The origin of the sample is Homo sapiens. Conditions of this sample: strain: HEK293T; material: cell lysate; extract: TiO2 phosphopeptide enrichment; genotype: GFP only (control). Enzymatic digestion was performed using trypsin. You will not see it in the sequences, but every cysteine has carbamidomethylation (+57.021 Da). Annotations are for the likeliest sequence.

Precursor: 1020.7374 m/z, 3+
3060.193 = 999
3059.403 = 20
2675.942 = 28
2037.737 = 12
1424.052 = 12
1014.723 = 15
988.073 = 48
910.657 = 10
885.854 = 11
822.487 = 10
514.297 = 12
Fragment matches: 514.297 y(4), 2675.942 b(23), 988.073 precursor-H3PO4+++, 1014.723 precursor-H2O+++, 3060.193 precursor
Best candidate: SQSDLDDQHDYDSVAS[Phospho]DEDTDQEPLR (0.15) or S[Phospho]QSDLDDQHDYDSVASDEDTDQEPLR (0.10) or SQS[Phospho]DLDDQHDYDSVASDEDTDQEPLR (0.10) or SQSDLDDQHDYDS[Phospho]VASDEDTDQEPLR (0.10) or none of these (0.55)
Neutral mass: 3059.190 Da